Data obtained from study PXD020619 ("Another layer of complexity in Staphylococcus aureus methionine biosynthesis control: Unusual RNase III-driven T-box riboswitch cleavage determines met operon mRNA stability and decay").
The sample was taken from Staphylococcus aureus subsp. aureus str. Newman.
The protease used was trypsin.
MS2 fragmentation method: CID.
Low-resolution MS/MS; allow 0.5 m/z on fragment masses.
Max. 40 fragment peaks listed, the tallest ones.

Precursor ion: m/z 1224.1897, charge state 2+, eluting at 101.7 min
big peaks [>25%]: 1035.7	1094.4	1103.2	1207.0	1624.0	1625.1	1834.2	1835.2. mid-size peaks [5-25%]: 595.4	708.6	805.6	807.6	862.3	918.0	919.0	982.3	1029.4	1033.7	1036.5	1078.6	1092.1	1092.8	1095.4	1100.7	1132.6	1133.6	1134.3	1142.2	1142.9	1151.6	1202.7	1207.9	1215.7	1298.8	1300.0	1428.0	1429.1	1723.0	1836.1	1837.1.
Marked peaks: 595.4: y5 | 708.6: y6 +I | 1033.7: y9 +VLI | 1298.8: y11 +HQ | 1428.0: y12 +E | 1624.0: y14 +PV | 1834.2: y16 +PL | 1100.7: b19^2 | 807.6: b7-NH3 | 1132.6: b10-NH3 | 1723.0: b15-NH3 | 918.0: y16^2 or b16-H2O^2 | 1300.0: y11+i | 1429.1: y12+i | 1625.1: y14+i | 1835.2: y16+i
Leading candidate: QDQNKPLPVEHQVLIIYALTK 90%
Formula: C112H183N29O32; Calculated monoisotopic mass: 2446.3584 Da; Error: +2.6 ppm; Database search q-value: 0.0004; Taxon: Staphylococcus aureus; Neutral mass: 2446.365 Da; Order not fixed by the main ion series: Q1-K5, P6-L7, P8-V9, H11-Q12, V13-I15, Y17-L19, T20-K21